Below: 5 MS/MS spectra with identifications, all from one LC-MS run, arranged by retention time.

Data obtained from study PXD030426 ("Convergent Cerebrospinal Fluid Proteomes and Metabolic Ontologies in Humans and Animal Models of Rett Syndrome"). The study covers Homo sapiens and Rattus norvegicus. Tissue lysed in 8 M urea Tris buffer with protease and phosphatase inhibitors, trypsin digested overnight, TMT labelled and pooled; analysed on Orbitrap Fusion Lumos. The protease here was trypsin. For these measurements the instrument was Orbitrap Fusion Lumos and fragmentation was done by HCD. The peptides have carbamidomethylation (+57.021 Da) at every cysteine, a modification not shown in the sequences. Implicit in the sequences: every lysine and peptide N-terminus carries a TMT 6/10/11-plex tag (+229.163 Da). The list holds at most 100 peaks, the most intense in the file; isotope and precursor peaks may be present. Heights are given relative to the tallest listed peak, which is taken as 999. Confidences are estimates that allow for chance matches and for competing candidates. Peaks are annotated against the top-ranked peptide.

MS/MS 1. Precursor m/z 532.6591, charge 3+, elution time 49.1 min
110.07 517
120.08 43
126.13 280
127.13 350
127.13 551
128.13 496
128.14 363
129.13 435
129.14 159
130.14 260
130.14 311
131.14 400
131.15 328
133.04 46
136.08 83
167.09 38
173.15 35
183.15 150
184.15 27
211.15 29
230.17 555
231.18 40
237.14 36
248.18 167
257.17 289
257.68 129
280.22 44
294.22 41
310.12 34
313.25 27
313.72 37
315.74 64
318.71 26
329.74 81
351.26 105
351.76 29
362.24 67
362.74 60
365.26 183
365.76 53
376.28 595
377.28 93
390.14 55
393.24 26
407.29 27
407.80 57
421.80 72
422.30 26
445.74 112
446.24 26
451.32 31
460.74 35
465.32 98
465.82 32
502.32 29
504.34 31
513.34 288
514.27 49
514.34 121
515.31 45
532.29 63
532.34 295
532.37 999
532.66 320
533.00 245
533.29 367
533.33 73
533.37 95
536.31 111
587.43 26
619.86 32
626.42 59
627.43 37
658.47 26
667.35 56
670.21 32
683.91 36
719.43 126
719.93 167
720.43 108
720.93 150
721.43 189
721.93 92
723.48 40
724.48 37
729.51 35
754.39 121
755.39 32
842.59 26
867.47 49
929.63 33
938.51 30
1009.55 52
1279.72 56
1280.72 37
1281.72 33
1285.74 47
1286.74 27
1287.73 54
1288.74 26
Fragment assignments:
m/z 376.28: y1
m/z 536.31: y2
m/z 667.35: y3
m/z 754.39: y4
m/z 867.47: y5
m/z 938.51: y6
m/z 1009.55: y7
m/z 587.43: b1
m/z 294.22: b1^2
m/z 658.47: b2
m/z 329.74: b2^2
m/z 729.51: b3
m/z 365.26: b3^2
m/z 842.59: b4
m/z 421.80: b4^2
m/z 929.63: b5
m/z 465.32: b5^2
m/z 532.66: parent^3
m/z 133.04: imm(C(cam))
m/z 230.17: whole tag
m/z 126.13: reporter
m/z 127.13: reporter
m/z 127.13: reporter
m/z 128.13: reporter
m/z 128.14: reporter
m/z 129.13: reporter
m/z 129.14: reporter
m/z 130.14: reporter
m/z 130.14: reporter
m/z 131.14: reporter
m/z 131.15: reporter
m/z 231.18: whole tag isotope
m/z 365.76: b3^2 isotope
m/z 377.28: y1 isotope
m/z 422.30: b4^2 isotope
m/z 465.82: b5^2 isotope
m/z 533.00: parent^3 isotope
m/z 533.33: parent^3 2nd isotope
m/z 755.39: y4 isotope
Leading candidate: KAALSMCK
Probability: 99%
Other contenders: nothing close

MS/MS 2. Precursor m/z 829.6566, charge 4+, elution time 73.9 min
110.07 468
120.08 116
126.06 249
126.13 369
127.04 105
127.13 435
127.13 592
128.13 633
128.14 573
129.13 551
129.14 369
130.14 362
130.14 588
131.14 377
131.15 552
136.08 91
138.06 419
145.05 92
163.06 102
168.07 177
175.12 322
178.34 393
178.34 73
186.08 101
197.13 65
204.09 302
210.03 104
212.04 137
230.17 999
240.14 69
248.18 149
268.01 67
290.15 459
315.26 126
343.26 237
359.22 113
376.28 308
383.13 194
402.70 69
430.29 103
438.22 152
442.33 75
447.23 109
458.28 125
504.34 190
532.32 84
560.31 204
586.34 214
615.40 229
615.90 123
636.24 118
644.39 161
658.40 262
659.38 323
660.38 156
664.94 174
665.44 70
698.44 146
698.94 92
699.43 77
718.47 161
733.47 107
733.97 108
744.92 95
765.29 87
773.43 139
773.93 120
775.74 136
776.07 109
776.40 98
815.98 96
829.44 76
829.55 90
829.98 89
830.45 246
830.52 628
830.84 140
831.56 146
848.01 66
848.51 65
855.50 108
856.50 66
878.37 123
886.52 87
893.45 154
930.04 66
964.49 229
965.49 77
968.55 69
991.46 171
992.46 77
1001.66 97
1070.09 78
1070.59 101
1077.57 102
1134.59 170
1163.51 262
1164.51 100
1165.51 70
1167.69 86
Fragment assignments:
m/z 175.12: y1
m/z 290.15: y2
m/z 636.24: y5
m/z 765.29: y6
m/z 878.37: y7
m/z 991.46: y8
m/z 1163.51: y10
m/z 343.26: b1
m/z 442.33: b2
m/z 658.40: b4
m/z 615.40: b7^2
m/z 664.94: b8^2
m/z 733.47: b9^2
m/z 775.74: b16^3
m/z 315.26: a1
m/z 110.07: imm(H)
m/z 230.17: whole tag
m/z 126.13: reporter
m/z 127.13: reporter
m/z 127.13: reporter
m/z 128.13: reporter
m/z 128.14: reporter
m/z 129.13: reporter
m/z 129.14: reporter
m/z 130.14: reporter
m/z 130.14: reporter
m/z 131.14: reporter
m/z 131.15: reporter
m/z 615.90: b7^2 isotope
m/z 665.44: b8^2 isotope
m/z 733.97: b9^2 isotope
m/z 776.07: b16^3 isotope
m/z 776.40: b16^3 2nd isotope
m/z 992.46: y8 isotope
m/z 1164.51: y10 isotope
m/z 1165.51: y10 2nd isotope
Leading candidate: LVTDLTKVHTECCHGDLLECADDR
Probability: 99%
Other contenders: nothing close

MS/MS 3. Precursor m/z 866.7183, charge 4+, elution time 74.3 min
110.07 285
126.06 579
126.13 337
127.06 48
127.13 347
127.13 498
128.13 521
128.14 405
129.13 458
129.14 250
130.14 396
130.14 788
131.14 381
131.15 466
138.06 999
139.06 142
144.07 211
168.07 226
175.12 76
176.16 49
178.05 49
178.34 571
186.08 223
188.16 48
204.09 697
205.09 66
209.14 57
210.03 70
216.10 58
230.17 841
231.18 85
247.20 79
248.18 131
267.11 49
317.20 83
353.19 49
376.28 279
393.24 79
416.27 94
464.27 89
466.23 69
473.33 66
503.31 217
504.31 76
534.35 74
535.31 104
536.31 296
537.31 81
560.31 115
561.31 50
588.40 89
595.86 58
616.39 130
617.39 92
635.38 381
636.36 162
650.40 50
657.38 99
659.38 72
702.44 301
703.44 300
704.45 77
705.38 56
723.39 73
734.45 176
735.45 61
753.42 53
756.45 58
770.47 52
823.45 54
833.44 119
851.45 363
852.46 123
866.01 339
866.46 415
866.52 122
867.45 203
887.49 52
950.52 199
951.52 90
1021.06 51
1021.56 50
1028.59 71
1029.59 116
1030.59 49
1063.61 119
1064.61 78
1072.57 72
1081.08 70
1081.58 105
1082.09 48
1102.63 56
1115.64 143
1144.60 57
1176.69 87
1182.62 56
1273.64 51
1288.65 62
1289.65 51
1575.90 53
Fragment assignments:
m/z 376.28: y1
m/z 536.31: y2
m/z 635.38: y3
m/z 734.45: y4
m/z 1273.64: y9
m/z 1144.60: y16^2
m/z 393.24: b1
m/z 464.27: b2
m/z 535.31: b3
m/z 636.36: b4
m/z 723.39: b5
m/z 851.45: b6
m/z 950.52: b7
m/z 1063.61: b8
m/z 1176.69: b9
m/z 705.38: b5-H2O
m/z 833.44: b6-H2O
m/z 823.45: a6
m/z 657.38: int(PSKD)
m/z 756.45: int(PSKDV)
m/z 887.49: int(PSKDVM)
m/z 110.07: imm(H)
m/z 230.17: whole tag
m/z 126.13: reporter
m/z 127.13: reporter
m/z 127.13: reporter
m/z 128.13: reporter
m/z 128.14: reporter
m/z 129.13: reporter
m/z 129.14: reporter
m/z 130.14: reporter
m/z 130.14: reporter
m/z 131.14: reporter
m/z 131.15: reporter
m/z 231.18: whole tag isotope
m/z 537.31: y2 isotope
m/z 735.45: y4 isotope
m/z 852.46: b6 isotope
m/z 951.52: b7 isotope
m/z 1064.61: b8 isotope
Leading candidate: YAATSQVLLPSKDVMQGTDEHVVCK
Probability: 99%
Other contenders: nothing close

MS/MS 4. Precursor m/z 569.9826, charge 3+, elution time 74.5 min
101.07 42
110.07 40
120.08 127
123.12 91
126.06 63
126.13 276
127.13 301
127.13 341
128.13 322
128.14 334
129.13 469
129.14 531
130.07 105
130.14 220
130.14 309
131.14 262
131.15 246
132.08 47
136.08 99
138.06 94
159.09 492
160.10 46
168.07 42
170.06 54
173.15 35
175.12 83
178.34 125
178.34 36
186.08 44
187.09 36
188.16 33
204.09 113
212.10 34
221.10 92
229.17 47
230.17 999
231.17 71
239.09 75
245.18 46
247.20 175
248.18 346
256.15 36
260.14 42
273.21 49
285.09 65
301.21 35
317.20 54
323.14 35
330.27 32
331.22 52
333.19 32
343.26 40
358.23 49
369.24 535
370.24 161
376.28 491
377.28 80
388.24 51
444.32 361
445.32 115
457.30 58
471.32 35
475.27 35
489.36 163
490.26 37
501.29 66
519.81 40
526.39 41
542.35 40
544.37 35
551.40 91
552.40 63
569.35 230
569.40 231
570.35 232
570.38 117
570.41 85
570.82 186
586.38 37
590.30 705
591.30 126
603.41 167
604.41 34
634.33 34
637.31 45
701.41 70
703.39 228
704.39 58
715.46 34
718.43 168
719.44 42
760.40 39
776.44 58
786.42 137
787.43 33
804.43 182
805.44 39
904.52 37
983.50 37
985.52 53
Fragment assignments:
m/z 376.28: y1
m/z 489.36: y2
m/z 245.18: y2^2
m/z 603.41: y3
m/z 718.43: y4
m/z 904.52: y5
m/z 317.20: b1
m/z 388.24: b2
m/z 475.27: b3
m/z 590.30: b4
m/z 703.39: b5
m/z 804.43: b6
m/z 586.38: y3-NH3
m/z 701.41: y4-NH3
m/z 786.42: b6-H2O
m/z 776.44: a6
m/z 159.09: imm(W)
m/z 230.17: whole tag
m/z 126.13: reporter
m/z 127.13: reporter
m/z 127.13: reporter
m/z 128.13: reporter
m/z 128.14: reporter
m/z 129.13: reporter
m/z 129.14: reporter
m/z 130.14: reporter
m/z 130.14: reporter
m/z 131.14: reporter
m/z 131.15: reporter
m/z 160.10: imm(W) isotope
m/z 231.17: whole tag isotope
m/z 377.28: y1 isotope
m/z 591.30: b4 isotope
m/z 604.41: y3 isotope
m/z 704.39: b5 isotope
m/z 719.44: y4 isotope
m/z 787.43: b6-H2O isotope
m/z 805.44: b6 isotope
Leading candidate: SASDLTWDNLK
Probability: 99%
Other contenders: nothing close

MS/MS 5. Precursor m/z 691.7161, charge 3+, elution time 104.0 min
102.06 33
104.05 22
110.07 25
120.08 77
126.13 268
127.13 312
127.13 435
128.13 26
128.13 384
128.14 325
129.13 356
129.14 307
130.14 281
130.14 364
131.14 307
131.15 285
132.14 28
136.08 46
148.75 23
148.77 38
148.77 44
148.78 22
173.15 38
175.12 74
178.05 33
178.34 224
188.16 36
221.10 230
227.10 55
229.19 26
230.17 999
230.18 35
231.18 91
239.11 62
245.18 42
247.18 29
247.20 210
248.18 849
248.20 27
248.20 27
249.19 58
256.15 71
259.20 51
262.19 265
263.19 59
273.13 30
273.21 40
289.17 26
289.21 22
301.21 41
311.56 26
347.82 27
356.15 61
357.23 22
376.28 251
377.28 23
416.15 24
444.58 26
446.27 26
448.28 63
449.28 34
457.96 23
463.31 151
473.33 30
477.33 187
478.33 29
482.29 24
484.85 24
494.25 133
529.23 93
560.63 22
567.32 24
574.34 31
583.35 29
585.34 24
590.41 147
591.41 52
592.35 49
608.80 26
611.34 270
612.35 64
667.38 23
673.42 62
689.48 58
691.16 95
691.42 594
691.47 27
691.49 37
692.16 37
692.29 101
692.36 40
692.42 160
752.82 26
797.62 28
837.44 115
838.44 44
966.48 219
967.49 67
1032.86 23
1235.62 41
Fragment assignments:
m/z 376.28: y1
m/z 477.33: y2
m/z 590.41: y3
m/z 689.48: y4
m/z 301.21: b1
m/z 448.28: b2
m/z 611.34: b3
m/z 837.44: b5
m/z 966.48: b6
m/z 1235.62: b9-H2O
m/z 273.21: a1
m/z 583.35: a3
m/z 356.15: int(PEE)
m/z 102.06: imm(E)
m/z 104.05: imm(M)
m/z 120.08: imm(F)
m/z 136.08: imm(Y)
m/z 230.17: whole tag
m/z 126.13: reporter
m/z 127.13: reporter
m/z 127.13: reporter
m/z 128.13: reporter
m/z 128.13: reporter
m/z 128.14: reporter
m/z 129.13: reporter
m/z 129.14: reporter
m/z 130.14: reporter
m/z 130.14: reporter
m/z 131.14: reporter
m/z 131.15: reporter
m/z 132.14: reporter isotope
m/z 231.18: whole tag isotope
m/z 377.28: y1 isotope
m/z 449.28: b2 isotope
m/z 478.33: y2 isotope
m/z 591.41: y3 isotope
m/z 612.35: b3 isotope
m/z 838.44: b5 isotope
m/z 967.49: b6 isotope
Leading candidate: AFYPEEISSMVLTK
Probability: 98%
Other contenders: nothing close